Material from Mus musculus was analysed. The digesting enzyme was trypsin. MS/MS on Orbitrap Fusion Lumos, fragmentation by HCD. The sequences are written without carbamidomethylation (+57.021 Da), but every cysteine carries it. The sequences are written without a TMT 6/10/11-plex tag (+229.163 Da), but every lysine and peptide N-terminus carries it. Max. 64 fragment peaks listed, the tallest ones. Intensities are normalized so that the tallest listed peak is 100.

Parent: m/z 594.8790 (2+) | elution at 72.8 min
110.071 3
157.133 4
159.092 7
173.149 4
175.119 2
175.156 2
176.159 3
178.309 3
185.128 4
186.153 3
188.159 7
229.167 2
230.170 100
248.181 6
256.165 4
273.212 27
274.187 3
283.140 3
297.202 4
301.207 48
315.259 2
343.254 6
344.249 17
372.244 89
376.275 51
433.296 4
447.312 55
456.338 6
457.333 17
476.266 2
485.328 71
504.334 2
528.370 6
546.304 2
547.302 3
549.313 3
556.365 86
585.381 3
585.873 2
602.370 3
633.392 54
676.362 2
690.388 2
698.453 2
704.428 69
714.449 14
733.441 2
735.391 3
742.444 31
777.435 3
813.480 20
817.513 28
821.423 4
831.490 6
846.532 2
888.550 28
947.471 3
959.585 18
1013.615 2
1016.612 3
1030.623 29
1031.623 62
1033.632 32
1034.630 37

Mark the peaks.
376.275 -> y1; 447.312 -> y2; 633.392 -> y3; 704.428 -> y4; 817.513 -> y5; 888.550 -> y6; 301.207 -> b1; 372.244 -> b2; 485.328 -> b3; 556.365 -> b4; 742.444 -> b5; 813.480 -> b6; 273.212 -> a1; 344.249 -> a2; 457.333 -> a3; 528.370 -> a4; 714.449 -> a5; 585.873 -> precursor-18^2; 157.133 -> AI-28 internal; 185.128 -> AI internal; 256.165 -> AIA internal; 159.092 -> imm W; 230.170 -> cleaved tag

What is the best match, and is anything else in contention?
AAIAWAK - 0.99

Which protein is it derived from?
Alcohol dehydrogenase 6A (class V) (Adh6a, E9Q5Z6), residues 12 to 18.

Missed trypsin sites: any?
It has none.

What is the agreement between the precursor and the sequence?
Expected m/z 594.8789; deviation +0.2 ppm.

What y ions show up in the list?
y1, y2, y3, y4, y5 and y6.